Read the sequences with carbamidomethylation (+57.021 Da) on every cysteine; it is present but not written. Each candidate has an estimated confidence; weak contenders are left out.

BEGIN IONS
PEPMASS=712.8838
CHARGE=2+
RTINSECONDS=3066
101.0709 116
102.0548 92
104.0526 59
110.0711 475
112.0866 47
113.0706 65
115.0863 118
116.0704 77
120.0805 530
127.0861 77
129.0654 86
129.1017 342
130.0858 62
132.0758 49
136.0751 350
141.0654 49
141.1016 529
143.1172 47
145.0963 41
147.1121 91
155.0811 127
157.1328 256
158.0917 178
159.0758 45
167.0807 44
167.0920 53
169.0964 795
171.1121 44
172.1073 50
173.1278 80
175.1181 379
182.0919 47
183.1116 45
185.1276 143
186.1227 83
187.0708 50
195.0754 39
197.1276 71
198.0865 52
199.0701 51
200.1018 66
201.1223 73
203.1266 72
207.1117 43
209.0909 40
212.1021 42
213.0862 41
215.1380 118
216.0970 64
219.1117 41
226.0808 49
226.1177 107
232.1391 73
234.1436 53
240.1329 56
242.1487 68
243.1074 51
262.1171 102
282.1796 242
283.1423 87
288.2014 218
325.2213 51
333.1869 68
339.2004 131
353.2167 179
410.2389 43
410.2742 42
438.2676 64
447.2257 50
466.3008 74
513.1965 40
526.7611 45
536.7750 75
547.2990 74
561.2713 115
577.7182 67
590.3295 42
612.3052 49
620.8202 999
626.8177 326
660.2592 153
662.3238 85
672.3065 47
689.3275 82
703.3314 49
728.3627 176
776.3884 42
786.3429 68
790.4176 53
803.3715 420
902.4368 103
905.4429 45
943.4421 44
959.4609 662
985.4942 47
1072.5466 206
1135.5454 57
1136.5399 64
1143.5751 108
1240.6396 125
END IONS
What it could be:
  ALPALGVNQNNTGR: 0.99
Calculated monoisotopic mass: 1423.7532 Da
Precursor mass error: -0.1 ppm
Observed mass: 1423.753 Da
Order not fixed by the main ion series: A1-L2
Annotation:
101.0709: imm Q
112.0866: imm R-NH3
157.1328: a2
158.0917: y1-NH3
175.1181: y1
185.1276: b2
232.1391: y2
242.1487: int ALG
282.1796: b3
325.2213: a4
333.1869: y3
339.2004: int PALG
353.2167: b4
438.2676: int PALGV
447.2257: y4
466.3008: b5
536.7750: y10²⁺
561.2713: y5
612.3052: y12-NH3²⁺
620.8202: y12²⁺
672.3065: y6-NH3
689.3275: y6
786.3429: y7-NH3
803.3715: y7
902.4368: y8
959.4609: y9
1072.5466: y10
1143.5751: y11
1240.6396: y12

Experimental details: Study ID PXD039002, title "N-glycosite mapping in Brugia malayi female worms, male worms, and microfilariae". Species sampled: Brugia malayi. Proteins were cut into peptides with trypsin. For these measurements the instrument was Q Exactive and fragmentation was done by HCD.